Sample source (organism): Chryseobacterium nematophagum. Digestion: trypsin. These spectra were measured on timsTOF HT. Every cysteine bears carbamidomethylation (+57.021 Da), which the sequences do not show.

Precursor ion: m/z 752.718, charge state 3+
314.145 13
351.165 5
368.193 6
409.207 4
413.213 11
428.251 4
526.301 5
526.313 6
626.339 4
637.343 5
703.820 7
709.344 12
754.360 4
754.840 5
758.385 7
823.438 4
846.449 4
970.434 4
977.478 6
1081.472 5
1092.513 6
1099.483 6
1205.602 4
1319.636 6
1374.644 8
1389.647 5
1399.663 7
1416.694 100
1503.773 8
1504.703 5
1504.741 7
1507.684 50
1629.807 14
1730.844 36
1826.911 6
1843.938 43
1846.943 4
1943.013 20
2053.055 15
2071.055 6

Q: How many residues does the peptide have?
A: Residue count: 20.

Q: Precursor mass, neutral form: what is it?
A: 2255.132 Da, the result of (m/z minus 1.00728) times 3.

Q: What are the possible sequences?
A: ANQVITNVPNIDMNSDLKNR, 99%

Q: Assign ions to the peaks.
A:
  314.145 b_3
  413.213 b_4
  428.251 int. VITN
  526.301 b_5
  758.385 y_13^2
  823.438 b_8-17
  846.449 y_7
  977.478 y_8
  1092.513 y_9
  1205.602 y_10
  1319.636 y_11
  1399.663 y_12-17
  1416.694 y_12
  1629.807 y_14
  1730.844 y_15
  1826.911 y_16-17
  1843.938 y_16
  1943.013 y_17
  2053.055 y_18-18
  2071.055 y_18

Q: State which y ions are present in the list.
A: y7, y8, y9, y10, y11, y12, y13, y14, y15, y16, y17 and y18.

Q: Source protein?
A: RagB/SusD family nutrient uptake outer membrane protein (D1632_13010, A0A3M7L919), residues 114 to 133.

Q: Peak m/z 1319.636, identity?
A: The signal at m/z 1319.636 is annotated y_11: the last 11 residues (NIDMNSDLKNR), charge 1+.

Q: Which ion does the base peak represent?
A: m/z 1416.694 is y_12: the last 12 residues (PNIDMNSDLKNR), charge 1+.